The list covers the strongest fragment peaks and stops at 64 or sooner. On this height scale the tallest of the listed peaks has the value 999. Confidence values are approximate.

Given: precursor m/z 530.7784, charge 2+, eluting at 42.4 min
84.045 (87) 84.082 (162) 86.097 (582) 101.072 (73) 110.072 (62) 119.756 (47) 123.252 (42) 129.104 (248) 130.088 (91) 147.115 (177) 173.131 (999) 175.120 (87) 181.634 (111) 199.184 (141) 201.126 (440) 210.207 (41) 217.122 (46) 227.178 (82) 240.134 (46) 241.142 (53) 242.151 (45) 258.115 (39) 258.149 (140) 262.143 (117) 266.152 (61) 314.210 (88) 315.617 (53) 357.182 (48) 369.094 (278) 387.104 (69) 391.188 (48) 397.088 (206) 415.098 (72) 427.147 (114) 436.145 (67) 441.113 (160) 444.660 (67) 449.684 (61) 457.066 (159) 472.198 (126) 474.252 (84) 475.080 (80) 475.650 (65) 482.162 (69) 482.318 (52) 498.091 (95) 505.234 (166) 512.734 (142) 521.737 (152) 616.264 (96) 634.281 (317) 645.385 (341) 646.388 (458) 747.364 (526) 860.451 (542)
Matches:
1. SLLLENEDK, 0.99
Formula: C45H77N11O18
Calculated mass: 1059.5448 Da
Error: -2.4 ppm
Matched intensity: 56%
Bond coverage: 7 of 8
Observed mass: 1059.542 Da
Interpreted peaks: y1+ = 147.115 | y2+ = 262.143 | y3+ = 391.188 | y4+ = 505.234 | y5+ = 634.281 | y6+ = 747.364 | y7+ = 860.451 | b2+ = 201.126 | b3+ = 314.210 | y1-H2O+ = 129.104 | y1-NH3+ = 130.088 | y5-H2O+ = 616.264 | a2+ = 173.131 | int(LL-CO) = 199.184 | int(LL) = 227.178 | int(LEN) = 357.182 | immonium E-H2O = 84.045 | immonium K-NH3 = 84.082 | immonium L/I = 86.097

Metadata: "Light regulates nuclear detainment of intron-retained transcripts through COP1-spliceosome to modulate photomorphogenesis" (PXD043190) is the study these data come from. The sample derives from Arabidopsis thaliana. Conditions of this sample: genotype: DCS2 overexpression (YFP tag); treatment: immunoprecipitation bait DCS2 (YFP tag). For digestion, trypsin was used. The peptide ions were fragmented by HCD; the mass spectrometer was Orbitrap Fusion.